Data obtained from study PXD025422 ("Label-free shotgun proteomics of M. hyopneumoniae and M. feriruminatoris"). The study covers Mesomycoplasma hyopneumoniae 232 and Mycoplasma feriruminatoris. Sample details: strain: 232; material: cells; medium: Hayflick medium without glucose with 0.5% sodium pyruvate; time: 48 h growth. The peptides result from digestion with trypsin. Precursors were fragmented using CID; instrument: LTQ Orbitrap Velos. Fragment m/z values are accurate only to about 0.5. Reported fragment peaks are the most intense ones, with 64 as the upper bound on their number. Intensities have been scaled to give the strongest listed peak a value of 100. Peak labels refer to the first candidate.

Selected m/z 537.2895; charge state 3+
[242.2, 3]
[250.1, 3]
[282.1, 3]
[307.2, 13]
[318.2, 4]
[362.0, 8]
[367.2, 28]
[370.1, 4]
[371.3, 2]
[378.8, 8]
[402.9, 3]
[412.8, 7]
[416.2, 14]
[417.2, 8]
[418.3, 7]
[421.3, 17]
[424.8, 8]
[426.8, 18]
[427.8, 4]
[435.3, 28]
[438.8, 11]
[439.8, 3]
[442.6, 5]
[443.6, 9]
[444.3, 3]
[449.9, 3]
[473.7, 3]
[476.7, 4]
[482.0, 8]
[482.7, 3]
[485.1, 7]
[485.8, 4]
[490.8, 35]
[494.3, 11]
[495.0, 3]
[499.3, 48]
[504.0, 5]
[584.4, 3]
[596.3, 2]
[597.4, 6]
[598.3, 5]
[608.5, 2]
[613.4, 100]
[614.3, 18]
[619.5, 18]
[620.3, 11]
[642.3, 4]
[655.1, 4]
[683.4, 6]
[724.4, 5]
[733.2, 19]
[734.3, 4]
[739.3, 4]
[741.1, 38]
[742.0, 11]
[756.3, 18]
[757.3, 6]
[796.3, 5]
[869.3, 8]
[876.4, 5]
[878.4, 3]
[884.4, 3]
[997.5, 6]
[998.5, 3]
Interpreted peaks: y3 at 318.2, y4 at 417.2, y6 at 613.4, y6++ at 307.2, b5 at 642.3, b6 at 756.3, b7 at 869.3, b7++ at 435.3, b8 at 997.5, b8++ at 499.3, b10++ at 597.4, y6-NH3 at 596.3, a2 at 250.1, y6 M+1 at 614.3, b6 M+1 at 757.3, b8 M+1 at 998.5
Peptide matches:
#1 NYHNLNIQPVVGNK [strong, 90%]
Calculated mass: 1608.8372 Da
Precursor error: +5.9 ppm
Share of listed intensity explained: 41%
Bonds covered: 6 of 13
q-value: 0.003
Species: Mesomycoplasma hyopneumoniae